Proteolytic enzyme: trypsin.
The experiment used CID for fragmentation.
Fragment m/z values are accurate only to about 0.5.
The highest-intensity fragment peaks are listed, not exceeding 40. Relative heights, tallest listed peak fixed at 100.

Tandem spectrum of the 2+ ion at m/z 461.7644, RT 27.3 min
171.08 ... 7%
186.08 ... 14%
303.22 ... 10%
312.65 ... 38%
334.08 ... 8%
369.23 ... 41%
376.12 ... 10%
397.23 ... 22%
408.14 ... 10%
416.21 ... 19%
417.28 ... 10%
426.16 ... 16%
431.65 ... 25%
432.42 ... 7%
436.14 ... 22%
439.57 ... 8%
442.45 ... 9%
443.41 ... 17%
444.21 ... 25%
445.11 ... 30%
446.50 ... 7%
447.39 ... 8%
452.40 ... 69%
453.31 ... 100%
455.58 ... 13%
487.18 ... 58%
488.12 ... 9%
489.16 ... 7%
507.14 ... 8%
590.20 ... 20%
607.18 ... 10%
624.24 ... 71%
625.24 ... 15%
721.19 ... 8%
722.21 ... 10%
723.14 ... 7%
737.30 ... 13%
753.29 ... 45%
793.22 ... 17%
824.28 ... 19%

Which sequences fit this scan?
ANIHAIQR
Estimated probability: 99%

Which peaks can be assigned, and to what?
y(2) (303.22); y(3) (416.21); y(4) (487.18); y(5) (624.24); y(5)²⁺ (312.65); y(6) (737.30); y(6)²⁺ (369.23); y(7)²⁺ (426.16); b(2) (186.08); b(4) (436.14); b(5) (507.14); a(4) (408.14); prec-H2O²⁺ (452.40); y(4) M+1 (488.12); y(5) M+1 (625.24)

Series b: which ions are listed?
b2, b4 and b5.

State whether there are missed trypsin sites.
Count: 0.